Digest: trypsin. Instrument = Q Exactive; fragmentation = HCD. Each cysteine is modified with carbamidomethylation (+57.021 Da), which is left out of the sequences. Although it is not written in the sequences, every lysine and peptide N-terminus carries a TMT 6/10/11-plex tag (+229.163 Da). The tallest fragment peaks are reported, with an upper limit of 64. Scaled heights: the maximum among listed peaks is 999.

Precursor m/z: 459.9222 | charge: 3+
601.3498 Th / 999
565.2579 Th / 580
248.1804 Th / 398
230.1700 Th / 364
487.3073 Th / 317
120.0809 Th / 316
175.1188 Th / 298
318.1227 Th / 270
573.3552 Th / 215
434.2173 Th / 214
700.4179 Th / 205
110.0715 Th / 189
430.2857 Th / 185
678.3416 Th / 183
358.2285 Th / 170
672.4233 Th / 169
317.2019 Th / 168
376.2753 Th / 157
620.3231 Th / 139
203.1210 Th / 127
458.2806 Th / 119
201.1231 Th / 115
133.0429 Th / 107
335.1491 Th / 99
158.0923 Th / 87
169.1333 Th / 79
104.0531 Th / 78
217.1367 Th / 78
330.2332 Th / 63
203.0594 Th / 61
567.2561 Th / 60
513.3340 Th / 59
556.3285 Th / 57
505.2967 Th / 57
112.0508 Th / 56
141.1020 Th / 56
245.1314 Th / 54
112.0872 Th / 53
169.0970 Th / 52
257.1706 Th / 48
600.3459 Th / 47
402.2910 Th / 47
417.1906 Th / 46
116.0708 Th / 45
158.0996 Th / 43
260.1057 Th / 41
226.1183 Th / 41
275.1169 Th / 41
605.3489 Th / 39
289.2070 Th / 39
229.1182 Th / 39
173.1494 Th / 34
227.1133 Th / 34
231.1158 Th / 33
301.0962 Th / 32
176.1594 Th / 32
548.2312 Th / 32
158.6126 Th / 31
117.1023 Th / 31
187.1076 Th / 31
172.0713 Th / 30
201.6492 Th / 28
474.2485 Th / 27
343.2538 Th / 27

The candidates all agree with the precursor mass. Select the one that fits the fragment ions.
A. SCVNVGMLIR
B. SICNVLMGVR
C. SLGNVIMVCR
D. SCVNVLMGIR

Select C (SLGNVIMVCR). Matching b and y ions: 2 for A, 3 for B, 10 for C and 2 for D.

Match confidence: 99%
Fragment annotation:
  104.0531 immonium M
  112.0872 immonium R-NH3
  133.0429 immonium C(cam)
  158.0923 y1-NH3
  172.0713 int GN
  175.1188 y1
  203.1210 int MV-CO
  217.1367 int IM-CO
  230.1700 cleaved tag
  231.1158 int MV
  245.1314 int IM
  260.1057 int VC
  289.2070 a1
  317.2019 b1
  318.1227 y2-NH3
  335.1491 y2
  402.2910 a2
  417.1906 y3-NH3
  430.2857 b2
  434.2173 y3
  487.3073 b3
  548.2312 y4-NH3
  565.2579 y4
  573.3552 a4
  601.3498 b4
  672.4233 a5
  678.3416 y5
  700.4179 b5